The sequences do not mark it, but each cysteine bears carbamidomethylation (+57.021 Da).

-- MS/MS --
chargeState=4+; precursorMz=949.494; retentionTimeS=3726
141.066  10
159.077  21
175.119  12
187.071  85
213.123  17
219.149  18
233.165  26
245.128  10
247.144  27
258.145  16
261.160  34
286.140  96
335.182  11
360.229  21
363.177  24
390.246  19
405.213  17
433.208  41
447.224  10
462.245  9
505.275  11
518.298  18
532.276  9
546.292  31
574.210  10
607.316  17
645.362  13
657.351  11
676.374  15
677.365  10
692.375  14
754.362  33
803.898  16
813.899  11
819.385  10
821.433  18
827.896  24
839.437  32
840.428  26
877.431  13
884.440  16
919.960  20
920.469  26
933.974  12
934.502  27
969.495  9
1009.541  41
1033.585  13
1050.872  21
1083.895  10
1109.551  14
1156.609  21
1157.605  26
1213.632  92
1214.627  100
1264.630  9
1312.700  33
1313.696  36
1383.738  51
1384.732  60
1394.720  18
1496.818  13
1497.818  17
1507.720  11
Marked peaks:
175.119 → y1
390.246 → y3
676.374 → y6
839.437 → y7
1009.541 → y9
505.275 → y9++
1156.609 → y10
1213.632 → y11
607.316 → y11++
405.213 → y11+++
1312.700 → y12
1383.738 → y13
692.375 → y13++
1496.818 → y14
1394.720 → y25++
1050.872 → y29+++
1083.895 → y30+++
187.071 → b2
286.140 → b3
433.208 → b4
546.292 → b5
645.362 → b6
821.433 → y7-H2O
934.502 → y8-H2O
159.077 → a2
258.145 → a3
518.298 → a5
219.149 → int(VF-CO)
233.165 → int(FI-CO)
245.128 → int(PF)
247.144 → int(VF)
261.160 → int(FI)
360.229 → int(VFI)
363.177 → int(PAGH)
447.224 → int(DFIA)
1157.605 → y10 iso1
1214.627 → y11 iso1
1313.696 → y12 iso1
1384.732 → y13 iso1
1497.818 → y14 iso1
Shortlist:
1. GEVFIVPAGHPFTILSQDQDFIAVGFGIYATNSKR: fairly confident, 90%
Modified residues: none | Calculated mass: 3793.9468 Da | Share of listed intensity explained: 78% | Cleavages seen: 16 of 34 | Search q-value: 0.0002

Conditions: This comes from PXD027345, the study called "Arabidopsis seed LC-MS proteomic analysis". The sample under study is from Arabidopsis thaliana. Protease: trypsin. Recorded with HCD fragmentation (instrument: Q Exactive HF).